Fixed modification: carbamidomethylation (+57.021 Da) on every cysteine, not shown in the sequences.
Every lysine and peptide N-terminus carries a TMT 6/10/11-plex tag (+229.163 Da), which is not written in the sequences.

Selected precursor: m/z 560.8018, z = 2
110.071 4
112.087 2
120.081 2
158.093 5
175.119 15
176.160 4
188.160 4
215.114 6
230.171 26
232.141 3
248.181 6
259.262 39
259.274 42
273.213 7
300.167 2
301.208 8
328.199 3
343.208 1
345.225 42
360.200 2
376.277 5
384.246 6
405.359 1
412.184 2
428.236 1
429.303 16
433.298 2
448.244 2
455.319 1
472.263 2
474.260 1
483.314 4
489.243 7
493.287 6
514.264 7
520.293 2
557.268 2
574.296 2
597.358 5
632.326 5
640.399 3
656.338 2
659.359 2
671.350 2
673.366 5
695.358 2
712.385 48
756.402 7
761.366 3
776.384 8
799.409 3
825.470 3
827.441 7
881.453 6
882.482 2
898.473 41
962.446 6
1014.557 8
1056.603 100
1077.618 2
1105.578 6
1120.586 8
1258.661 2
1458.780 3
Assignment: AM[Oxidation]VNDIGR - very high
Elemental formula: C43[13C]4H82N13[15N]O15S
Calculated mass: 1119.5909 Da
Error: -1.7 ppm
Share of listed intensity explained: 36%
Cleavages seen: 6 of 7
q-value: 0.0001
Source protein: Translation initiation factor IF-2 (infB, P17889)
Observed mass: 1119.589 Da
Stretches of unproven order: N4-D5
Marked peaks:
y1: 175.119
y2: 232.141
y3: 345.225
y5: 574.296
y6: 673.366
b1: 301.208
b2: 448.244
b5: 776.384
y1-NH3: 158.093
y2-NH3: 215.114
y3-NH3: 328.199
y5-NH3: 557.268
y6-NH3: 656.338
y7-CH4SO: 756.402
b2-CH4SO: 384.246
b3-CH4SO: 483.314
b4-CH4SO: 597.358
b5-CH4SO: 712.385
b6-CH4SO: 825.470
a1: 273.213
imm(R-NH3): 112.087
intact tag: 230.171

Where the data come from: The sample is from Bacillus subtilis PY79. Recorded for this sample: strain: PY79; material: mature spores; extract: high pH reversed-phase peptide fraction; fraction: 3. Proteolytic enzyme: trypsin. Which instrument? Orbitrap Fusion.